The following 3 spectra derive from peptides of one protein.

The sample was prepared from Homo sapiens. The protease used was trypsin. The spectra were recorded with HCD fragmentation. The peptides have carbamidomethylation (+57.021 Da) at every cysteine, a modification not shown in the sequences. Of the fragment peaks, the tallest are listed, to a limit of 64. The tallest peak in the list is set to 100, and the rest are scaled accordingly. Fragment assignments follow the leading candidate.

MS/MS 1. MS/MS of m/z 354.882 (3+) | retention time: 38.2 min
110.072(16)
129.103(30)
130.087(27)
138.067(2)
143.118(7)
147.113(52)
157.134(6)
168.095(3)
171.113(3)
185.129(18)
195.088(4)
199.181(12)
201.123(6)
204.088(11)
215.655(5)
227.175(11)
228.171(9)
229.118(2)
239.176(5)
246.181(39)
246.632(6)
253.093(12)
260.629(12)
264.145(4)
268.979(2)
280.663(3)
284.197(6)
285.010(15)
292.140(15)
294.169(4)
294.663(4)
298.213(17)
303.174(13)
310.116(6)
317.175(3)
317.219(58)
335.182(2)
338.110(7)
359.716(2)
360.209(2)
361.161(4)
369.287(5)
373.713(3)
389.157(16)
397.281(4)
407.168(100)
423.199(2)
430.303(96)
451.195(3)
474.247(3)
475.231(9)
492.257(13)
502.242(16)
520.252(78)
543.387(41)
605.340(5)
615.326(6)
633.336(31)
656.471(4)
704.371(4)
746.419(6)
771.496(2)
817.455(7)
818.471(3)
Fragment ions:
407.168,b(4)
430.303,y(4)
520.252,b(5)
317.219,y(3)
147.113,y(1)
543.387,y(5)
246.181,y(2)
633.336,b(6)
129.103,y(1)-H2O
130.087,y(1)-NH3
185.129,LA internal
298.213,LLA internal
389.157,b(4)-H2O
110.072,imm(H)
502.242,b(5)-H2O
292.140,b(3)
492.257,a(5)
199.181,LL-CO internal
260.629,b(5)^2
253.093,HD internal
227.175,LL internal
204.088,b(4)^2
228.171,y(2)-H2O
817.455,b(8)
143.118,AV-CO internal
615.326,b(6)-H2O
201.123,DL-CO internal
284.197,LAV internal
157.134,LA-CO internal
746.419,b(7)
310.116,GHD internal
605.340,a(6)
215.655,y(4)^2
656.471,y(6)
397.281,LLAV internal
195.088,GH internal
264.145,a(3)
373.713,b(7)^2
171.113,AV internal
317.175,b(6)^2
771.496,y(7)
229.118,DL internal
423.199,GHDL internal
What it could be:
- PGHDLLLAVK (confidence 99%)

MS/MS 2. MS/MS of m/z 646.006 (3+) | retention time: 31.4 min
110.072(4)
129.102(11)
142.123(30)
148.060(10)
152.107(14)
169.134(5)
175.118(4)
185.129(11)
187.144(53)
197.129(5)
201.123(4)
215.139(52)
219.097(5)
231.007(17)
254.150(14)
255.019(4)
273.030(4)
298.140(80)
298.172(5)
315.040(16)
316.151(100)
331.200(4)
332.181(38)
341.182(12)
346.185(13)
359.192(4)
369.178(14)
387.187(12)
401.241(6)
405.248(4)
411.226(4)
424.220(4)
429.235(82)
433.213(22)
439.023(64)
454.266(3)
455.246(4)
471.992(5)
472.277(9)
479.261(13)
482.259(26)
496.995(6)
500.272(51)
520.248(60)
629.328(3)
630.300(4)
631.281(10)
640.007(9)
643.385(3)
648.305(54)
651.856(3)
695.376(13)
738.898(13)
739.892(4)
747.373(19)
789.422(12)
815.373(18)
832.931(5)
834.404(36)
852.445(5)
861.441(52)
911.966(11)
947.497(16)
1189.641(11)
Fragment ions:
520.248,y(5)
648.305,y(6)
187.144,a(2)
215.139,b(2)
861.441,b(9)
834.404,y(8)
433.213,y(4)
747.373,y(7)
947.497,y(9)
254.150,b(3)-H2O
738.898,y(14)^2
695.376,y(13)^2
346.185,y(3)
341.182,b(4)-H2O
789.422,y(15)^2
1189.641,b(12)
911.966,y(18)^2
631.281,y(6)-NH3
640.007,parent-H2O^3
852.445,y(17)-H2O^2
832.931,y(16)^2
197.129,b(2)-H2O
630.300,y(6)-H2O
201.123,SL internal
359.192,b(4)
331.200,a(4)
175.118,y(1)
651.856,y(12)^2
What it could be:
- LTGSTSSLNKLSVQSSGNR (confidence 99%)

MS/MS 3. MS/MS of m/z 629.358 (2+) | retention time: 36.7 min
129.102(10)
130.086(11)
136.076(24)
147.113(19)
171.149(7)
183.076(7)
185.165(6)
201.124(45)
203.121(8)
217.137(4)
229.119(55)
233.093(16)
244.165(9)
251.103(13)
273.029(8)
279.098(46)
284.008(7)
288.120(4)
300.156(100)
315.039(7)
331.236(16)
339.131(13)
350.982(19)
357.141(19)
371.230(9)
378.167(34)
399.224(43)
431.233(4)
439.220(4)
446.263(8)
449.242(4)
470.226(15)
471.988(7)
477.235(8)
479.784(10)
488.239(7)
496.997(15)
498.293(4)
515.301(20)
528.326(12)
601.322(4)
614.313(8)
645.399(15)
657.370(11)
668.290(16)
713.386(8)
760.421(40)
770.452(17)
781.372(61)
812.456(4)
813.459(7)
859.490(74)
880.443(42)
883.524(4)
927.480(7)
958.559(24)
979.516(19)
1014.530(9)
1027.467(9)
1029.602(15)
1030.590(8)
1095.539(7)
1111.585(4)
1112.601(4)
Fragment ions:
300.156,b(3)
859.490,y(8)
229.119,b(2)
201.124,a(2)
399.224,b(4)
760.421,y(7)
958.559,y(9)
515.301,y(10)^2
147.113,y(1)
331.236,y(3)
645.399,y(6)
1029.602,y(10)
130.086,y(1)-NH3
479.784,y(9)^2
129.102,y(1)-H2O
371.230,a(4)
446.263,y(4)
927.480,b(9)
812.456,b(8)
498.293,b(5)
What it could be:
- DLAVVDAKDAIK (confidence 99%)

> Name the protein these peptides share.
Exocyst complex component 1 (EXOC1, Q9NV70).

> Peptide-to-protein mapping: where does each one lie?
DLAVVDAKDAIK (74-85), PGHDLLLAVK (321-330), LTGSTSSLNKLSVQSSGNR (467-485).

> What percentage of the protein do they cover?
The protein has 894 residues and they cover 41 of them (5%).